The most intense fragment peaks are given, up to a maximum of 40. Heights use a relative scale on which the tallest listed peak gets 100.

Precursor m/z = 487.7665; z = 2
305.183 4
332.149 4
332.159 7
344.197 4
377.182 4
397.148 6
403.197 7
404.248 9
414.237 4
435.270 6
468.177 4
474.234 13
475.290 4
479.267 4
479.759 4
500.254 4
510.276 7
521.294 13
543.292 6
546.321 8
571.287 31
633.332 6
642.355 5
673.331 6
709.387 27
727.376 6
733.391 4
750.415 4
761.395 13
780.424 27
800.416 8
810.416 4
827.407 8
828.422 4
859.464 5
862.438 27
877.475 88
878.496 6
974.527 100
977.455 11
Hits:
1. PPAYAAVGTK, probability 0.99
Modified residues: none
Chemical formula: C45H71N11O13
Monoisotopic mass: 973.5233 Da
Share of listed intensity explained: 70%
Neutral mass: 973.518 Da
Peptide ends: one end was not made by the enzyme
Annotated peaks: 305.183 is y3, 404.248 is y4, 475.290 is y5, 546.321 is y6, 709.387 is y7, 780.424 is y8, 877.475 is y9, 500.254 is b5, 571.287 is b6, 727.376 is b8, 828.422 is b9, 859.464 is y9-H2O, 810.416 is b9-H2O, 543.292 is a6, 974.527 is precursor, 332.159 is internal PAY, 377.182 is internal AYAA, 403.197 is internal PAYA, 474.234 is internal PAYAA

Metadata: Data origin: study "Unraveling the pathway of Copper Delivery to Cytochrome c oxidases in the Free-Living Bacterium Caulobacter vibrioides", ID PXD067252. Biological source: Caulobacter vibrioides NA1000. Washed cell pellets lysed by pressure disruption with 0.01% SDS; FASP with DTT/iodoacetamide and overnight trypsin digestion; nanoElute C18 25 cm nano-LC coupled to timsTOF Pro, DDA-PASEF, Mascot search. Experimental condition: strain: NA1000; material: whole cells. Digestion was done with trypsin. Run on timsTOF Pro.